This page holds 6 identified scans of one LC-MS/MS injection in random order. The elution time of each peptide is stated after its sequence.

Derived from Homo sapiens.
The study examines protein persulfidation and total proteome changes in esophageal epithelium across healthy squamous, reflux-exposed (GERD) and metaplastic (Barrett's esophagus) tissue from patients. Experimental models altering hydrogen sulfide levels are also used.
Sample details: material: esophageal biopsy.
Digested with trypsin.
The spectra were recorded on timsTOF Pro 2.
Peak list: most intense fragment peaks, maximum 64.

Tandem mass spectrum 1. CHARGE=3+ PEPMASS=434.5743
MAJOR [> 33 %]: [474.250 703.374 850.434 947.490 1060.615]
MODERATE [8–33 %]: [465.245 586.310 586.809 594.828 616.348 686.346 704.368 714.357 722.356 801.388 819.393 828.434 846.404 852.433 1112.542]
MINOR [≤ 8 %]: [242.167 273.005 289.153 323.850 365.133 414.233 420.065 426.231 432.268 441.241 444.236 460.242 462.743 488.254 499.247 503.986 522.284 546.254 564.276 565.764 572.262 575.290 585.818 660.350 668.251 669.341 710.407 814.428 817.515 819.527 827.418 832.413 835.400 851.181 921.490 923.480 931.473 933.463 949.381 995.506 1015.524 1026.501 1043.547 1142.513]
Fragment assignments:
| m/z | ion |
|---|---|
| 460.242 | y4 |
| 616.348 | y5 |
| 703.374 | y6 |
| 850.434 | y7 |
| 947.490 | y8 |
| 474.250 | y8(2+) |
| 594.828 | y10(2+) |
| 686.346 | y6-NH3 |
| 465.245 | y8-H2O(2+) |
| 1043.547 | y9-NH3 |
| 522.284 | y9-NH3(2+) |
| 585.818 | y10-H2O(2+) |
| 586.310 | y10-NH3(2+) |
| 714.357 | PFSRPE internal |
Match: LQIPFSRPESK (99%)
RT (min): 58.5

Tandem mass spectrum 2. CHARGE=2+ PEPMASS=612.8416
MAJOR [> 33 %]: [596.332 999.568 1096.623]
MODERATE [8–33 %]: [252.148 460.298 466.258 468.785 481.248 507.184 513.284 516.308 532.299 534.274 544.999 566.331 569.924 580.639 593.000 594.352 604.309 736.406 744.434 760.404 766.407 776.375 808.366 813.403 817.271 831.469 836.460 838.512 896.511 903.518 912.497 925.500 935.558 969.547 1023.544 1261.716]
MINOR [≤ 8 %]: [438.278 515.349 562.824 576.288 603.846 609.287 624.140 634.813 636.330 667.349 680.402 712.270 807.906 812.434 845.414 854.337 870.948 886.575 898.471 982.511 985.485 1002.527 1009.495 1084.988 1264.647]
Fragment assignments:
| m/z | ion |
|---|---|
| 532.299 | y4 |
| 744.434 | y6 |
| 831.469 | y7 |
| 999.568 | y9 |
| 1096.623 | y10 |
| 481.248 | b6 |
| 903.518 | b10 |
| 838.512 | y8-CH4SO |
| 603.846 | precursor-H2O(2+) |
Match: AGPPASIVPLM[+15.9949]R (99%)
RT (min): 63.6

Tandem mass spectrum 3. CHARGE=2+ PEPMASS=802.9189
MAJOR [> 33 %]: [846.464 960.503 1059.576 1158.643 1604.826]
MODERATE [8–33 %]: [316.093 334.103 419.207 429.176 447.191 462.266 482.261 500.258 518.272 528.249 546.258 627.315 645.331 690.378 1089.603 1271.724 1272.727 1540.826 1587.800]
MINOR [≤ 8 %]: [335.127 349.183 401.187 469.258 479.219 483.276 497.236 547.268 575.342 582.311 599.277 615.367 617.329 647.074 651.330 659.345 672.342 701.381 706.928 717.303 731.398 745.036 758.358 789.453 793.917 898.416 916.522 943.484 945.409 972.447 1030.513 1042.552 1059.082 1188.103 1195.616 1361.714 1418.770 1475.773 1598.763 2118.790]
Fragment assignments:
| m/z | ion |
|---|---|
| 349.183 | y3 |
| 462.266 | y4 |
| 575.342 | y5 |
| 690.378 | y6 |
| 789.453 | y7 |
| 846.464 | y8 |
| 960.503 | y9 |
| 1059.576 | y10 |
| 1158.643 | y11 |
| 1271.724 | y12 |
| 1418.770 | y13 |
| 1475.773 | y14 |
| 334.103 | b3 |
| 447.191 | b4 |
| 546.258 | b5 |
| 645.331 | b6 |
| 943.484 | y9-NH3 |
| 1042.552 | y10-NH3 |
| 701.381 | y13-NH3(2+) |
| 316.093 | b3-H2O |
| 429.176 | b4-H2O |
| 482.261 | b5-CH4SO |
| 528.249 | b5-H2O |
| 627.315 | b6-H2O |
| 898.416 | b9-NH3 |
| 617.329 | a6 |
| 793.917 | precursor-H2O(2+) |
| 1604.826 | precursor |
| 1272.727 | y12+i |
Match: EGM[+15.9949]LVVNGVDLLSSR (99%)
RT (min): 90.5

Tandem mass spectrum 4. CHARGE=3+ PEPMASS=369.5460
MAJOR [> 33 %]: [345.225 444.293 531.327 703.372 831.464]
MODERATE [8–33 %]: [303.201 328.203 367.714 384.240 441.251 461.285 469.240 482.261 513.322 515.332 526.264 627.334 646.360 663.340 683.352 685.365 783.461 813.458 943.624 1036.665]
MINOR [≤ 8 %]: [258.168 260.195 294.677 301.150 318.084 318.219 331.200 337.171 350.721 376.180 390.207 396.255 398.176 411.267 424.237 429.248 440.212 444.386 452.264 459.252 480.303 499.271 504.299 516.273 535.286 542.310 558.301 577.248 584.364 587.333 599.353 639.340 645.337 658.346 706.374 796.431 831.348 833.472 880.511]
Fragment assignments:
| m/z | ion |
|---|---|
| 345.225 | y3 |
| 444.293 | y4 |
| 531.327 | y5 |
| 646.360 | y6 |
| 703.372 | y7 |
| 831.464 | y8 |
| 461.285 | b4 |
| 663.340 | b6 |
| 328.203 | y3-NH3 |
| 513.322 | y5-H2O |
| 685.365 | y7-H2O |
| 813.458 | y8-H2O |
| 558.301 | b5-H2O |
| 645.337 | b6-H2O |
| 301.150 | KGD internal |
| 429.248 | KKGD internal |
Match: FKKGDSVGLR (99%)
RT (min): 15.4

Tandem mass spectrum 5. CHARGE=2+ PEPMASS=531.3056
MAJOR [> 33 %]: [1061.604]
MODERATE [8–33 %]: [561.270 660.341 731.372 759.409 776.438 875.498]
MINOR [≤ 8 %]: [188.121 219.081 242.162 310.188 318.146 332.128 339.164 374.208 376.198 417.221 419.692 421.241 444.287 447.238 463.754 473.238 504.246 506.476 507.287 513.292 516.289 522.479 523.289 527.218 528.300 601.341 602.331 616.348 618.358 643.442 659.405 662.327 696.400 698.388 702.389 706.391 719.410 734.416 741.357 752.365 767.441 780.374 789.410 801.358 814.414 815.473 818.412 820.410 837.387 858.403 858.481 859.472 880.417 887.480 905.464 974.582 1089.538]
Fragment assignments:
| m/z | ion |
|---|---|
| 618.358 | y5 |
| 719.410 | y6 |
| 776.438 | y7 |
| 875.498 | y8 |
| 974.582 | y9 |
| 887.480 | b9 |
| 601.341 | y5-NH3 |
| 702.389 | y6-NH3 |
| 759.409 | y7-NH3 |
| 858.481 | y8-NH3 |
| 1061.604 | precursor |
Match: SVVGTSSLRR (99%)
RT (min): 22.1

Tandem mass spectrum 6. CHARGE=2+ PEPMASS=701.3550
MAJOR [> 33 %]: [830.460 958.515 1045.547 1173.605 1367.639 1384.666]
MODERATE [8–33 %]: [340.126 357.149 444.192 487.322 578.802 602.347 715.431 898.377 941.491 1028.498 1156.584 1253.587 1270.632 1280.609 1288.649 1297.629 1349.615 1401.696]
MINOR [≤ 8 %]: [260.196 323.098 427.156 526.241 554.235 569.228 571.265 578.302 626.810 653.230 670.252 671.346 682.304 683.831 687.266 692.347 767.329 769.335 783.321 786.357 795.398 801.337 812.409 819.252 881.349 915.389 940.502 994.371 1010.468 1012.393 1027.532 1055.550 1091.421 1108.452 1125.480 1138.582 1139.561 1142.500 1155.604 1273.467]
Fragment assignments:
| m/z | ion |
|---|---|
| 260.196 | y2 |
| 487.322 | y4 |
| 602.347 | y5 |
| 715.431 | y6 |
| 830.460 | y7 |
| 958.515 | y8 |
| 1045.547 | y9 |
| 1173.605 | y10 |
| 357.149 | b3 |
| 687.266 | b6 |
| 1142.500 | b10 |
| 940.502 | y8-H2O |
| 941.491 | y8-NH3 |
| 1027.532 | y9-H2O |
| 1155.604 | y10-H2O |
| 1156.584 | y10-NH3 |
| 578.302 | y10-H2O(2+) |
| 1270.632 | y11-NH3 |
| 340.126 | b3-NH3 |
| 427.156 | b4-NH3 |
| 783.321 | b7-NH3 |
| 1012.393 | b9-NH3 |
| 1125.480 | b10-NH3 |
| 692.347 | precursor-H2O(2+) |
| 1401.696 | precursor |
| 578.802 | y10-H2O(2+)+i |
Match: NNQSQDLDNLIK (99%)
RT (min): 57.7